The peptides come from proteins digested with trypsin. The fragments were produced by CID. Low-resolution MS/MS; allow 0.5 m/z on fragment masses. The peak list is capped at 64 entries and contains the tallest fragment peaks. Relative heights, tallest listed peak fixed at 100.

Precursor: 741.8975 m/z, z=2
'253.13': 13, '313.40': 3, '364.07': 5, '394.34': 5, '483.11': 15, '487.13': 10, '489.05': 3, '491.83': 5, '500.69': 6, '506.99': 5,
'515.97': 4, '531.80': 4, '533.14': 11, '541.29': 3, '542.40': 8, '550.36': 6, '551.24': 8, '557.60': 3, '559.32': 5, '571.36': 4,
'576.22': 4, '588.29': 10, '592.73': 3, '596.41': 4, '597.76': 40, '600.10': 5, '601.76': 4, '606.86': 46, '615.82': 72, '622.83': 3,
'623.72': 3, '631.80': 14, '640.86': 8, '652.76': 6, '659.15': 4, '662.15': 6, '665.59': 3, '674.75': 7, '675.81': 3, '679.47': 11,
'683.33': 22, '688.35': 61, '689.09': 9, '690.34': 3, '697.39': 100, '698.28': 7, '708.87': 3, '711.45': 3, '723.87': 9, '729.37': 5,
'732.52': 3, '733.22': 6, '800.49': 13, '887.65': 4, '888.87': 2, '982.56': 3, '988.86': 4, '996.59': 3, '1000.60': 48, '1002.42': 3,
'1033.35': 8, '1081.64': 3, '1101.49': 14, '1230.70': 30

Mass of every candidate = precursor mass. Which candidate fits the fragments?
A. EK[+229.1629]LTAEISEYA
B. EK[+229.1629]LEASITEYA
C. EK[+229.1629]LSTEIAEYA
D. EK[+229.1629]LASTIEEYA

Answer: B

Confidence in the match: 99%
Interpreted peaks:
- b10++, 697.39
- b9++, 615.82
- b10-H2O++, 688.35
- b7+, 1000.60
- b9-H2O++, 606.86
- b9+, 1230.70
- y6+, 683.33
- y4+, 483.11
- b5+, 800.49
- y2+, 253.13
- b2+, 487.13
- b8++, 551.24
- b8-H2O++, 542.40
- y3-H2O+, 364.07
- b4+, 729.37
- b6+, 887.65
- y5+, 596.41
- b4-H2O+, 711.45
- b7-H2O+, 982.56
- y9+, 996.59